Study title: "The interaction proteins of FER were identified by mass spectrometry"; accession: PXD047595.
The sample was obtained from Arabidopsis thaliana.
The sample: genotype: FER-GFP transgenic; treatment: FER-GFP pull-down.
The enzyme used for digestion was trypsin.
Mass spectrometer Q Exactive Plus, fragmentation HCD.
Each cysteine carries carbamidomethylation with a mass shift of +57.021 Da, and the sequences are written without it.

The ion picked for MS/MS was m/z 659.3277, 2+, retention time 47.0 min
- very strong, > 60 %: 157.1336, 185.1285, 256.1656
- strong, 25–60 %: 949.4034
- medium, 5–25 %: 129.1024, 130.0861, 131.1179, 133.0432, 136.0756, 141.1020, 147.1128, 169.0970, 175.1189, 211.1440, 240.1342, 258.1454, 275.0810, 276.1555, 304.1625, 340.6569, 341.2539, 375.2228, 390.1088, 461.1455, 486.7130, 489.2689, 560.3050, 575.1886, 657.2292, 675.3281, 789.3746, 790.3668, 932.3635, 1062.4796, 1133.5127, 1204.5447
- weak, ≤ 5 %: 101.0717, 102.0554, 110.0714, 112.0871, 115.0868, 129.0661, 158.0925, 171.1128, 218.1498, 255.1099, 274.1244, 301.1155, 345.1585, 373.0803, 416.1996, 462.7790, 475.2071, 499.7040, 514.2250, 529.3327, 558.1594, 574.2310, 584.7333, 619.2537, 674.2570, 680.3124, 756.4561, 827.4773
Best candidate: IAAICNDANVEK (confidence 0.99)
Modifications: only the fixed ones; Chemical formula: C54H92N16O20S; Mass error: +1.1 ppm; Backbone bonds with an ion: 11 of 11; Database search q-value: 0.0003; Measured neutral mass: 1316.641 Da; Order not fixed by the main ion series: none
What each peak is:
  147.1128 y1
  276.1555 y2
  375.2228 y3
  489.2689 y4
  560.3050 y5
  675.3281 y6
  789.3746 y7
  949.4034 y8
  475.2071 y8^2+
  1062.4796 y9
  1133.5127 y10
  1204.5447 y11
  185.1285 b2
  256.1656 b3
  129.1024 y1-H2O
  130.0861 y1-NH3
  258.1454 y2-H2O
  932.3635 y8-NH3
  157.1336 a2
  274.1244 int. IC
  275.0810 int. CN
  301.1155 int. NDA
  345.1585 int. AIC
  390.1088 int. CND
  416.1996 int. AAIC
  461.1455 int. CNDA
  102.0554 imm. E
  133.0432 imm. C(cam)